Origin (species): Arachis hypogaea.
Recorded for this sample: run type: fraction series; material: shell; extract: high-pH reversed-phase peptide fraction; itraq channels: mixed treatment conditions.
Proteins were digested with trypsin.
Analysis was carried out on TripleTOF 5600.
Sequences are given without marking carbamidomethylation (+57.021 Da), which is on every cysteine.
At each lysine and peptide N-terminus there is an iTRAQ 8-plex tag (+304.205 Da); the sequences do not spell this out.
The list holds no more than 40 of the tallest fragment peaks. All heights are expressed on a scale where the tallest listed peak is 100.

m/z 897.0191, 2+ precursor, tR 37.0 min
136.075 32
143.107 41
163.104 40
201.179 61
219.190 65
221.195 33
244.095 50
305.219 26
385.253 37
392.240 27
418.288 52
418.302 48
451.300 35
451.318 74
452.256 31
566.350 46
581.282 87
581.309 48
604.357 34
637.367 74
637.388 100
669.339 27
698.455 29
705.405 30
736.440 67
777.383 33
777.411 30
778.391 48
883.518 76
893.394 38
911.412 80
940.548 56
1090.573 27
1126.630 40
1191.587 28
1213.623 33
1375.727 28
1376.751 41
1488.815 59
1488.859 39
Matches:
1. LGETFNETVIPLR | very likely, 90%
Formula: C74[13C]7H133N20[15N]O24
Explained intensity: 11%
Protein match: Splicing factor 3B subunit (Ahy_A09g041801, A0A445BDU9)
Position in protein: 765-777
Organism: Arachis hypogaea
Measured neutral mass: 1792.024 Da
Order not fixed by the main ion series: G2-E3, F5-E7, T8-I10, P11-R13
Assignments:
ion	m/z
b1	418.302
y3	385.253
b3	604.357
b4	705.405
y6	698.455
y12	1375.727